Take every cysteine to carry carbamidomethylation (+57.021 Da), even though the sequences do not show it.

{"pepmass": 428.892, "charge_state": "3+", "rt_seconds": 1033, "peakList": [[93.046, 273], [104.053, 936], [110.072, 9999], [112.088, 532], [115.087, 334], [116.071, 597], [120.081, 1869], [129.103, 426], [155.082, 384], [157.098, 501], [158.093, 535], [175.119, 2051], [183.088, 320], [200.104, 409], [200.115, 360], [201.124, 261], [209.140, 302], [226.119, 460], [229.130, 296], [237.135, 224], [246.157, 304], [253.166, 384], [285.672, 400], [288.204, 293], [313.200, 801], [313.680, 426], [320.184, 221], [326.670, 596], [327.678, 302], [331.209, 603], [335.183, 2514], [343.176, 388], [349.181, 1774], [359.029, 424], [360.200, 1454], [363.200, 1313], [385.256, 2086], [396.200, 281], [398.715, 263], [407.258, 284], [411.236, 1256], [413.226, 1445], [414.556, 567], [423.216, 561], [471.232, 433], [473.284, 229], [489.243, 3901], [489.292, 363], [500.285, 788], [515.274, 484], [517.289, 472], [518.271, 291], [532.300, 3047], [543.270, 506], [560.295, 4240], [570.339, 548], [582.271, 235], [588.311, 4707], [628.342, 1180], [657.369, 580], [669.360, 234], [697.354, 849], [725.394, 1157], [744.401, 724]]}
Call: [+43.0058]-RVNFHVENAR
ID confidence: fairly high, 85%
Other contenders: another sequence or form (very low, 15%)
Calculated mass: 1283.6483 Da
Share of listed intensity explained: 62%
Bond coverage: 8 of 9
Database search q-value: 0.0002
Protein: DNA-directed RNA polymerase subunit alpha (rpoA, A0A0S4KU95)
Taxon: Candidatus Nitrospira
Stretches of unproven order: V2-N3
Peak annotations: 110.072 imm H | 112.088 imm R-NH3 | 120.081 imm F | 158.093 y1-NH3 | 175.119 y1 | 200.115 b1 | 209.140 int. HV-CO | 229.130 y2-NH3 | 237.135 int. HV | 246.157 y2 | 343.176 y3-NH3 | 349.181 b5(2+) | 360.200 y3 | 396.200 b3-NH3 | 398.715 b6(2+) | 413.226 b3 | 423.216 precursor-NH3(3+) | 471.232 y4-H2O | 489.243 y4 | 532.300 a4 | 560.295 b4 | 588.311 y5 | 669.360 a5 | 697.354 b5

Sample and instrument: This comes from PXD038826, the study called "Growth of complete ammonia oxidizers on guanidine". The biological source of the sample is Candidatus Nitrospira inopinata. Protease for the digest: trypsin. Instrument and fragmentation method: Q Exactive HF, HCD.